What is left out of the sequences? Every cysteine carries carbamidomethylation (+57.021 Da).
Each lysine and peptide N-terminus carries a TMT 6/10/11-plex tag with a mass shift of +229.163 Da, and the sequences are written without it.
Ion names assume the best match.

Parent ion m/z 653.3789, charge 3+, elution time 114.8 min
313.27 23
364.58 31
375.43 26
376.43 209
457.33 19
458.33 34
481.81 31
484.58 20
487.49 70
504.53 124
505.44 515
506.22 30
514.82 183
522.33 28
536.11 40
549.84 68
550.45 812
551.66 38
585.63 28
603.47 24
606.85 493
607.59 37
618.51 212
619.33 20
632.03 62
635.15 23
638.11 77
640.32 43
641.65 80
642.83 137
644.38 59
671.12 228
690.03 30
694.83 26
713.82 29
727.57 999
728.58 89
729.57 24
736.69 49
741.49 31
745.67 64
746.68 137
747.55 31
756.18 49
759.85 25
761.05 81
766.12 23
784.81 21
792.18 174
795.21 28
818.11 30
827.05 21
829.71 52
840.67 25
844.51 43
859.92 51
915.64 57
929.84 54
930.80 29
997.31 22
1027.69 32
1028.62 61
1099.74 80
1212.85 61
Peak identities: 376.43 y1 | 505.44 y2 | 618.51 y3 | 746.68 y4 | 844.51 b5 | 915.64 b6 | 458.33 b6++ | 1028.62 b7 | 514.82 b7++ | 1099.74 b8 | 550.45 b8++ | 1212.85 b9 | 606.85 b9++ | 671.12 b10++ | 727.57 b11++ | 792.18 b12++ | 487.49 y2-H2O | 619.33 y3 13C | 747.55 y4 13C
Suggested sequence: IEDEQALALQLQ(+0.98)K
Chance of being right: 98%
Mods: deamidation on Q12
Formula: C81[13C]8H150N18[15N]2O28
Calculated mass: 1957.1138 Da
Precursor error: +0.6 ppm
Share of listed intensity explained: 70%
Bonds covered: 8 of 12
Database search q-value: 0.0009
From protein: Myosin-6 (Myh6, Q02566)
Location: 1096-1108
Species: Mus musculus
Neutral mass: 1957.115 Da

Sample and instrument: This one is from Mus musculus. The enzyme used for digestion was trypsin. Instrument: Orbitrap Fusion; fragmentation: CID. Fragment tolerance: 0.5 m/z.